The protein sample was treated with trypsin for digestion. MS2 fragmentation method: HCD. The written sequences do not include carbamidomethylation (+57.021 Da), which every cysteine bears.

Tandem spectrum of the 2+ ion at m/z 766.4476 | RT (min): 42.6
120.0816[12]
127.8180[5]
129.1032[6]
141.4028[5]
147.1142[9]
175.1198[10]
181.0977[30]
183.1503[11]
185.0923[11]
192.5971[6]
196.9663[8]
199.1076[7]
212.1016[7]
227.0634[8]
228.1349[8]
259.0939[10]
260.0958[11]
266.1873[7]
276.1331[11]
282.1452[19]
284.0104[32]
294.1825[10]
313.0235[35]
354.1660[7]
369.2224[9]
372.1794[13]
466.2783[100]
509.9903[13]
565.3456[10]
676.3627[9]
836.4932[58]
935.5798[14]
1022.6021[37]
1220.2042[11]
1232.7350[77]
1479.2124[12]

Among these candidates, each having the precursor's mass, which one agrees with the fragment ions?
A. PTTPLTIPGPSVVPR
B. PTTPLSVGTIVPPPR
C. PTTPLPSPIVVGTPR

B, which is PTTPLSVGTIVPPPR. Matches (b and y ions) = 4 for A, 9 for B and 4 for C.

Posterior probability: 99%
Fragment assignments:
* 175.1198 = y1
* 181.0977 = b2-H2O
* 199.1076 = b2
* 282.1452 = b3-H2O
* 294.1825 = int VPP
* 369.2224 = y3
* 466.2783 = y4
* 565.3456 = y5
* 836.4932 = y8
* 935.5798 = y9
* 1022.6021 = y10
* 1232.7350 = y12